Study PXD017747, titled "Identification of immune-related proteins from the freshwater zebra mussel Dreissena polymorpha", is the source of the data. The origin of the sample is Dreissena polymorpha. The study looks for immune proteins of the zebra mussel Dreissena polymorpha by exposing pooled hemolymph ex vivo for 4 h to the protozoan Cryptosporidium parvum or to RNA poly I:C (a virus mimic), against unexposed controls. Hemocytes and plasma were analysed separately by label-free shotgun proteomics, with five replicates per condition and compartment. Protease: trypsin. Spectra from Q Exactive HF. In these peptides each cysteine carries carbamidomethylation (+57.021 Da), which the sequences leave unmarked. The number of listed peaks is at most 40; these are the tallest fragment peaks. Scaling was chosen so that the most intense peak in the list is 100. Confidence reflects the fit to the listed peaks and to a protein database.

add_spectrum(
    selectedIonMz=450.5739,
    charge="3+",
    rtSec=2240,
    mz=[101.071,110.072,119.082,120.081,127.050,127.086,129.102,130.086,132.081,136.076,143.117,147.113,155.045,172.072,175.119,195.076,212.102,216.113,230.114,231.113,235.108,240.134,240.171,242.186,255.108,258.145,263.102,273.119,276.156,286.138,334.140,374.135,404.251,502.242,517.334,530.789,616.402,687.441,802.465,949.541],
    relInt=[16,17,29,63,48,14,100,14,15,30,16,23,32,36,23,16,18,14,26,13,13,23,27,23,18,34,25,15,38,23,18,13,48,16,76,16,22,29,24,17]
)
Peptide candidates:
- GNTQFDAVIKEK (99%)
Mods: none
Mass error: +0.9 ppm
Cleavages seen: 10 of 11
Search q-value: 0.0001
Protein: Uncharacterized protein (DPMN_031324, A0A9D4RH80)
Taxon: Dreissena polymorpha
Precursor neutral mass: 1348.700 Da
Order not fixed by the main ion series: G1-N2
Identified fragments: imm Q (101.071) | imm F (120.081) | y1-18 (129.102) | y1-17 (130.086) | y1 (147.113) | b2-17 (155.045) | b2 (172.072) | int TQ-18 (212.102) | int TQ (230.114) | int FD-28 (235.108) | int IK (242.186) | b3-18 (255.108) | y2-18 (258.145) | int FD (263.102) | b3 (273.119) | y2 (276.156) | int DAV (286.138) | int FDA (334.140) | y3 (404.251) | y4 (517.334) | y9-17^2 (530.789) | y5 (616.402) | y6 (687.441) | y7 (802.465) | y8 (949.541)